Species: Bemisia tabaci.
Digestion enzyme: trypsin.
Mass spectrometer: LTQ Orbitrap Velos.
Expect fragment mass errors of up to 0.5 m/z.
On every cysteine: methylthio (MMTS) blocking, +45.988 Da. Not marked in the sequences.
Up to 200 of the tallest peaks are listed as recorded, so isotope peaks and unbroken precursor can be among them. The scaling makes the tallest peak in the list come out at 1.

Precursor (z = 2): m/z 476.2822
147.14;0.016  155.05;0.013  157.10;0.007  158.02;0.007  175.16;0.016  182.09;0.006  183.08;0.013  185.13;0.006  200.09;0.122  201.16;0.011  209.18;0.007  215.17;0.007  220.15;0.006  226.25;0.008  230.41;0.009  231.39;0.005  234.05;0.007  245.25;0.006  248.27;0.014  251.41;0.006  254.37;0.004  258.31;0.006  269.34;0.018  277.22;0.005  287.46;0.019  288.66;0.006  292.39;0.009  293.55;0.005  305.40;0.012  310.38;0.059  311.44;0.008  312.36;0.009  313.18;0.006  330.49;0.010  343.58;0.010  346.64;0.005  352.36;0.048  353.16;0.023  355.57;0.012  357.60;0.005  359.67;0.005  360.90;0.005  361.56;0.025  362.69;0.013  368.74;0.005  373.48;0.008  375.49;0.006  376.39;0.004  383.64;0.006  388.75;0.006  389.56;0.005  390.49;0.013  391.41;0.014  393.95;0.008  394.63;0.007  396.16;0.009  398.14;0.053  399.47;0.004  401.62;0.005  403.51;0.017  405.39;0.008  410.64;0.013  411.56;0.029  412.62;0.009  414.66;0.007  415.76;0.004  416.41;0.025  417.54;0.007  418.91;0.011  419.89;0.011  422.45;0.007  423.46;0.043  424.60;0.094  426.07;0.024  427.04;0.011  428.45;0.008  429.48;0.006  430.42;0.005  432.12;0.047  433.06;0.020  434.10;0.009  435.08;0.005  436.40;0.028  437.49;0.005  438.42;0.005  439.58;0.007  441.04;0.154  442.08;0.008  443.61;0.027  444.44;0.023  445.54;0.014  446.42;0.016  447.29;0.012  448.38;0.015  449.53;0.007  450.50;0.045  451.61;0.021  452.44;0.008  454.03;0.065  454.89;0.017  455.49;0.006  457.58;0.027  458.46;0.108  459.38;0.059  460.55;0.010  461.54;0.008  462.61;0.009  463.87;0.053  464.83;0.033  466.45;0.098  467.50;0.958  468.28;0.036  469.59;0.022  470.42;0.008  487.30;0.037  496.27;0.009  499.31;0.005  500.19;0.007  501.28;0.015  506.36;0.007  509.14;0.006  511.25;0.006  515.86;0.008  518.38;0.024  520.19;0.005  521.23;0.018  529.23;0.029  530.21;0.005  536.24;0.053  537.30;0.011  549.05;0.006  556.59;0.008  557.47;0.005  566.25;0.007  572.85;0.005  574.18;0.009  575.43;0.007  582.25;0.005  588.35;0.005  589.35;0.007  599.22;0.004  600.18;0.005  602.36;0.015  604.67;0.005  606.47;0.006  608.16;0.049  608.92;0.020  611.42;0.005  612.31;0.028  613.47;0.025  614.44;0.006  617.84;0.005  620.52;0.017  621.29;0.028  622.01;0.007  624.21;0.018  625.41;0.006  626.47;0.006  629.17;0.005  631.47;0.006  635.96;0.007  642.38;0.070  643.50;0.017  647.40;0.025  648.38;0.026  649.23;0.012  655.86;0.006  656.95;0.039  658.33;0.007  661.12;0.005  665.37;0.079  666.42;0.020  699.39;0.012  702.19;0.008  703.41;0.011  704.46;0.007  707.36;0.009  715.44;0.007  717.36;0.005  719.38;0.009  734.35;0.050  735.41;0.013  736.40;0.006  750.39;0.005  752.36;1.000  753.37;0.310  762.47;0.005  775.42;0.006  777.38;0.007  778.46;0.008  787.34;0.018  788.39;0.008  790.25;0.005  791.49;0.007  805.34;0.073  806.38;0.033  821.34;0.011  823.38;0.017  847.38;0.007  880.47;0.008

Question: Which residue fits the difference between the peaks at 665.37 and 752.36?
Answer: The difference is 86.99, which corresponds to serine (S), residue mass 87.03.

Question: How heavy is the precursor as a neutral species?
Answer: Applying (m/z − 1.00728) × 2 yields 950.550 Da.

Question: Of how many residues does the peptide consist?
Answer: 8 residues long.

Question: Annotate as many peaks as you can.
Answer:
- y4, 536.24
- y5, 665.37
- y6, 752.36
- y7 2+, 441.04
- b2, 200.09
- b5, 529.23
- b6, 642.38
- b7, 805.34
- y5-H2O, 647.40
- y5-NH3, 648.38
- y6-H2O, 734.35
- b4-H2O, 398.14
- p-H2O 2+, 467.50
- b5 isotope, 530.21
- y4 isotope, 537.30
- b6 isotope, 643.50
- y5-NH3 isotope, 649.23
- y5 isotope, 666.42
- y6-H2O isotope, 735.41
- y6 isotope, 753.37
- b7 isotope, 806.38

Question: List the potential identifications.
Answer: AKSEIIYK
Estimated probability: 0.90